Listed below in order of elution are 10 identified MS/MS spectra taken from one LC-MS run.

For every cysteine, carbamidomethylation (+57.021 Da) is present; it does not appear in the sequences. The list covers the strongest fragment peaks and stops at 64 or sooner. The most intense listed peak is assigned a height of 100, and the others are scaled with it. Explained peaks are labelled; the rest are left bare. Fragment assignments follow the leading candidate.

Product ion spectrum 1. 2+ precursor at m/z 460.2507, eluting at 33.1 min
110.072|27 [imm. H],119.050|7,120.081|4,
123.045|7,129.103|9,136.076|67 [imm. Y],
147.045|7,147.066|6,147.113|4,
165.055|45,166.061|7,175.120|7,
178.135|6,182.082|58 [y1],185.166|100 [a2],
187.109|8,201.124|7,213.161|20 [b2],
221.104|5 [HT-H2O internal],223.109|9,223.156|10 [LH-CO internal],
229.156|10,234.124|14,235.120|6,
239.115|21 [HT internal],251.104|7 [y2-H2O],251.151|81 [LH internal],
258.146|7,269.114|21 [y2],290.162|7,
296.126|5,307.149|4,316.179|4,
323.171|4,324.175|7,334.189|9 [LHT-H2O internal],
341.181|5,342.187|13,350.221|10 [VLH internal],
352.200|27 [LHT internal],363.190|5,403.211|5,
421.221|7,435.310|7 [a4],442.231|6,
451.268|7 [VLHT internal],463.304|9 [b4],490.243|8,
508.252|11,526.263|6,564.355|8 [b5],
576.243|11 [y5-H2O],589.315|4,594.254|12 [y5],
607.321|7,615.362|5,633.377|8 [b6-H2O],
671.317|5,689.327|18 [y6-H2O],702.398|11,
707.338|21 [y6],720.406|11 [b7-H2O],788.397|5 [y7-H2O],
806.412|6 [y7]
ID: LVLHTSSY (confident)
Modifications: none | Explained intensity: 66% | Bond coverage: 7 of 7

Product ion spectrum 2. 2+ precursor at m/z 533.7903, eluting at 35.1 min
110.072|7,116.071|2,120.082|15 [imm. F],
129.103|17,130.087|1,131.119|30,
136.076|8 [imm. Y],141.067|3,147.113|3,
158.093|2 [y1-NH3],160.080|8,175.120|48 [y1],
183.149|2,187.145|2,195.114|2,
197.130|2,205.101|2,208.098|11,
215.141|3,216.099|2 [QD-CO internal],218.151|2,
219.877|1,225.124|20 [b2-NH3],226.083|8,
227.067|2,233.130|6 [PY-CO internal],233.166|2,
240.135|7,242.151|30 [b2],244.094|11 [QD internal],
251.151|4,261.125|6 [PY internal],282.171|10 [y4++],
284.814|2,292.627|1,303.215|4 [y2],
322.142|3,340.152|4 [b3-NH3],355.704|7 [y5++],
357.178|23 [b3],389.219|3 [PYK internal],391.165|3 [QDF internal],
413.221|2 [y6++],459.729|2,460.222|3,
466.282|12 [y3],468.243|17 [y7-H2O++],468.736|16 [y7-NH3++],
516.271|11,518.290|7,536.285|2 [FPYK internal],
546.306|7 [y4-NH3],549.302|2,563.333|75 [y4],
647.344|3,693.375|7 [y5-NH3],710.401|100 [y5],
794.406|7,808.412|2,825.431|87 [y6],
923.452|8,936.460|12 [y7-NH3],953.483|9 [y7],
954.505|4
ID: LQDFPYKR (confident)
Modifications: none | Explained intensity: 76% | Bond coverage: 7 of 7

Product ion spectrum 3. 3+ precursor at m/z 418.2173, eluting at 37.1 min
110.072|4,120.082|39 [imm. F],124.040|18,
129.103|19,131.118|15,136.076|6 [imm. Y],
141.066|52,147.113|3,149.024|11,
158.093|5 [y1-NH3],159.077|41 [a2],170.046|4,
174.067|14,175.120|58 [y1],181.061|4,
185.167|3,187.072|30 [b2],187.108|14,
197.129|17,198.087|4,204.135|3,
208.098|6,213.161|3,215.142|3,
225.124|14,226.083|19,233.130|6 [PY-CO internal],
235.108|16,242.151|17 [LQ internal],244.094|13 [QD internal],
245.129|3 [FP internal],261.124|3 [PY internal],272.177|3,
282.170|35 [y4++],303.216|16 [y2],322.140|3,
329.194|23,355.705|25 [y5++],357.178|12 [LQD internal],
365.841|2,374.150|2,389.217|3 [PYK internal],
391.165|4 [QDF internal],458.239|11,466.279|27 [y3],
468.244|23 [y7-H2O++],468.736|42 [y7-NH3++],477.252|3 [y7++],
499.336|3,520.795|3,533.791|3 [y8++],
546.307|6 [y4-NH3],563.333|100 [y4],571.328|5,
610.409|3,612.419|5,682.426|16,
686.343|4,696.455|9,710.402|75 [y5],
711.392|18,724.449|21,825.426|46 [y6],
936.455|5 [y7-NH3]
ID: GELQDFPYKR (confident)
Modifications: none | Explained intensity: 63% | Bond coverage: 8 of 9

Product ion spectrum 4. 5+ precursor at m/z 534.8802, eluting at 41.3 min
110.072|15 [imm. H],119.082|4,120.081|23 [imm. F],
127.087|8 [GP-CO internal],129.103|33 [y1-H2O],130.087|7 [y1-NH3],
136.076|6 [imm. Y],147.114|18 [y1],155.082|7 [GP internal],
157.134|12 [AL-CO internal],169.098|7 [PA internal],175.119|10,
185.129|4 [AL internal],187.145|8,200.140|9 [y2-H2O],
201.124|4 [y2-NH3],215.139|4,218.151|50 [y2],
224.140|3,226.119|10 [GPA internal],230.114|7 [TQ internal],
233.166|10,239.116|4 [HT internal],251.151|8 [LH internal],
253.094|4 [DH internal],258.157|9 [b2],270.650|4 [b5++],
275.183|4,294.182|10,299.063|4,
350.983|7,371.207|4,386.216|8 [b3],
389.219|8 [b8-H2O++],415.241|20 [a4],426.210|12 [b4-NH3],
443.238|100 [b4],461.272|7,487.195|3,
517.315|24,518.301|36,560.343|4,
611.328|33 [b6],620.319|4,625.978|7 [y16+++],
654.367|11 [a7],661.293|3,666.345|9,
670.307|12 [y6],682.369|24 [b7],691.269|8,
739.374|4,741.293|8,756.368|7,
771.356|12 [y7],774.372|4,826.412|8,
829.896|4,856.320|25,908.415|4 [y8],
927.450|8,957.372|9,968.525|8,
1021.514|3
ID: RTQGPAALFDDHKLVLHTSSYDAK (confident)
Modifications: none | Explained intensity: 66% | Bond coverage: 12 of 23

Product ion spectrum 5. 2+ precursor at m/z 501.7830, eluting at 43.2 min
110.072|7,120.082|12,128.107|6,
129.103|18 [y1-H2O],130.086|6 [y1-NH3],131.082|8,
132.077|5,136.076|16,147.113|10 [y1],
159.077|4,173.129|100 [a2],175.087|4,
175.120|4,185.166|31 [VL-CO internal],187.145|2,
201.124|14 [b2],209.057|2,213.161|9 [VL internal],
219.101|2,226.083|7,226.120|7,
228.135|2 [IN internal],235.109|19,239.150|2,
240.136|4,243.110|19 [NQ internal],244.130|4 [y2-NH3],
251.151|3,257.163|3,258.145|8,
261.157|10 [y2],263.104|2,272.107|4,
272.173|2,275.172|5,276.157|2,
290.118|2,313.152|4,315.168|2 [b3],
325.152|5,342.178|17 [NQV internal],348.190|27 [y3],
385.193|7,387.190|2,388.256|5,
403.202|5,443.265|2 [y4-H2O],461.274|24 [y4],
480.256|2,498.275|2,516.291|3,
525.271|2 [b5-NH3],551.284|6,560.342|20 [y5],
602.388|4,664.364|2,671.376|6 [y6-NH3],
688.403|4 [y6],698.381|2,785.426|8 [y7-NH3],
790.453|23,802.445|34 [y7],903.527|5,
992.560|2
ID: SINQVLSNK (confident)
Modifications: none | Explained intensity: 63% | Bond coverage: 7 of 8

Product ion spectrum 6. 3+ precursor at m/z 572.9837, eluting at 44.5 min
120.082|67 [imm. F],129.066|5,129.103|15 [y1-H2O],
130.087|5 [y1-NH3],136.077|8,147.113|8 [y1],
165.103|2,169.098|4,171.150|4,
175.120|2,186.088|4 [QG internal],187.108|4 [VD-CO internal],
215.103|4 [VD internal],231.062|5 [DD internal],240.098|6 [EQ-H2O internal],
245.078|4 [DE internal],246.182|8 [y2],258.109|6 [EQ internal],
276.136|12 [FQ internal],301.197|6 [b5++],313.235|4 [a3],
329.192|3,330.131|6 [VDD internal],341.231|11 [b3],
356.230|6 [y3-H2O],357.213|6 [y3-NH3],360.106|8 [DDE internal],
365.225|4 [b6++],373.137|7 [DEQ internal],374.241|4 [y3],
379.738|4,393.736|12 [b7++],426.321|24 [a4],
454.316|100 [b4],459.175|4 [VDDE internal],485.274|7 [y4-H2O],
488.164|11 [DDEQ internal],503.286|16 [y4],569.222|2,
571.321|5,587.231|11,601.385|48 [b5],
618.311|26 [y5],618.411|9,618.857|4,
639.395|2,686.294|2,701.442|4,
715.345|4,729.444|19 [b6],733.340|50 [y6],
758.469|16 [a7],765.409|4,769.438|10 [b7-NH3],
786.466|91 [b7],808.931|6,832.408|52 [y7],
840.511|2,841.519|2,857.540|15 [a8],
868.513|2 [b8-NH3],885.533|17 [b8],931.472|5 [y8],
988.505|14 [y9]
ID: RALLFQGVVDDEQVK (confident)
Modifications: none | Explained intensity: 89% | Bond coverage: 12 of 14

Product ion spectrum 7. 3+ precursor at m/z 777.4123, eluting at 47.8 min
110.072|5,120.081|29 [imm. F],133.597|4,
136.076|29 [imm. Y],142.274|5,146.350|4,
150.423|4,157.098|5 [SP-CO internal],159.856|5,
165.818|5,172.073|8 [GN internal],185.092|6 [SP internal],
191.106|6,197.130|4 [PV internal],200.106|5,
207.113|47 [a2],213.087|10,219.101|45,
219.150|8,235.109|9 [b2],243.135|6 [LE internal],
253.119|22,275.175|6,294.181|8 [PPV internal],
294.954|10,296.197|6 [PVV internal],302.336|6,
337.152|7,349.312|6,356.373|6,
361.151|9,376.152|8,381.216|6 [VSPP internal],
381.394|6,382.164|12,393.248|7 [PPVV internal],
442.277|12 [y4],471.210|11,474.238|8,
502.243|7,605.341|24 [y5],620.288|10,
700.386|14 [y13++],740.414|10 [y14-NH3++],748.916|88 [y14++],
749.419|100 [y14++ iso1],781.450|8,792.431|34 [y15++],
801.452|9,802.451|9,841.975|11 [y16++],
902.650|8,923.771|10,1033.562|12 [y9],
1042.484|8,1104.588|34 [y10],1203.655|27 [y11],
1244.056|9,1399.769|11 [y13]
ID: SFGNLEVSPPVVANGKEYPLGR (probable)
Modifications: none | Explained intensity: 65% | Bond coverage: 10 of 21

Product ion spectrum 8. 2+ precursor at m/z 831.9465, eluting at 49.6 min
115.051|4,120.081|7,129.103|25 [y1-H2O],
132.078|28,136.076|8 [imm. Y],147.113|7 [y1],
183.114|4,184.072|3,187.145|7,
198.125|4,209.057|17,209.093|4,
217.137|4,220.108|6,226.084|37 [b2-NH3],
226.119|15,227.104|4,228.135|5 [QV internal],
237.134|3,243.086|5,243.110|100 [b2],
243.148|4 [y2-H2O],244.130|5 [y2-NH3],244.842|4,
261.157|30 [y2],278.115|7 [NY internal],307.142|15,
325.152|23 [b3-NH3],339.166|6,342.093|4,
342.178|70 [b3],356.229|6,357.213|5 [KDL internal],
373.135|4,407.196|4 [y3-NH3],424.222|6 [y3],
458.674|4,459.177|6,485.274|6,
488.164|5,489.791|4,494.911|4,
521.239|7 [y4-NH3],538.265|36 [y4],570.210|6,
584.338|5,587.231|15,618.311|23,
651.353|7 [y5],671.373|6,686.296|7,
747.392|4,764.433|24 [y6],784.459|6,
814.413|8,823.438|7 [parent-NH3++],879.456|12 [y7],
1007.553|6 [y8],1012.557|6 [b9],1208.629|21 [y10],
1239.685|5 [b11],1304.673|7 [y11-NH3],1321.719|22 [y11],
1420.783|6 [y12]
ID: NQVLSNKDLINYNK (confident)
Modifications: none | Explained intensity: 66% | Bond coverage: 11 of 13

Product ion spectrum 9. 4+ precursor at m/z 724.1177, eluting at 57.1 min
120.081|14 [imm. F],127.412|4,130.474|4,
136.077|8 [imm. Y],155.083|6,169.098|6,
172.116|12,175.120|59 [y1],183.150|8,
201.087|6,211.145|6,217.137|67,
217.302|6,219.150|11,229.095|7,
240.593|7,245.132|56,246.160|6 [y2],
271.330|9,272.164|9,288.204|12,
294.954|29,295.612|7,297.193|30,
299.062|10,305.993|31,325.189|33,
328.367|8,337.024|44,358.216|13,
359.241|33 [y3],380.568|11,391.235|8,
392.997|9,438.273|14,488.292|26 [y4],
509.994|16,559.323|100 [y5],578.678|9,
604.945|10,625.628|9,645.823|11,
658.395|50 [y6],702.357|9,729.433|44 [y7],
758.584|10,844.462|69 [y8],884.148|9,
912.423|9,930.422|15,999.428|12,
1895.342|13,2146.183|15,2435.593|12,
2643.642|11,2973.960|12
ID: [Acetyl]-PLEVYVCRVRNNTCFVDAVAELAR (probable)
Modifications: acetylation on the N-terminus | Explained intensity: 38% | Bond coverage: 8 of 23

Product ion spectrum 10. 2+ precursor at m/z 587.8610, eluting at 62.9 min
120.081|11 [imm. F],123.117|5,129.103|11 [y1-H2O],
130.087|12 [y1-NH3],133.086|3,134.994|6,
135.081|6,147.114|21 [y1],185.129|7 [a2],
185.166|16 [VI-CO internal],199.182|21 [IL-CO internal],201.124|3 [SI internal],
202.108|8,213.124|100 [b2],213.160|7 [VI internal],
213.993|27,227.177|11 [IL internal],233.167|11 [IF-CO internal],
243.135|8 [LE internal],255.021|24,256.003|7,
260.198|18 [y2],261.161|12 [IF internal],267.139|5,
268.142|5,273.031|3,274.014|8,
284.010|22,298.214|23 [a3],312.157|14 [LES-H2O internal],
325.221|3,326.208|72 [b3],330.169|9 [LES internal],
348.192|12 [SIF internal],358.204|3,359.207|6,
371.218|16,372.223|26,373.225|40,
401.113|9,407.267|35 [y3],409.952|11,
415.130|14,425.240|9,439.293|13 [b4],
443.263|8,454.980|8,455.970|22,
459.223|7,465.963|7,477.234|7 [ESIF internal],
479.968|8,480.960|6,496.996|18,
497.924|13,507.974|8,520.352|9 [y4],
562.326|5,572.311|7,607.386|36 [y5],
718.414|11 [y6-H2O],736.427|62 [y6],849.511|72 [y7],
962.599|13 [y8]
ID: [Acetyl]-AVILESIFLK (confident)
Modifications: acetylation on the N-terminus | Explained intensity: 63% | Bond coverage: 8 of 9

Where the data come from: organism=Homo sapiens. Precursors were fragmented using HCD.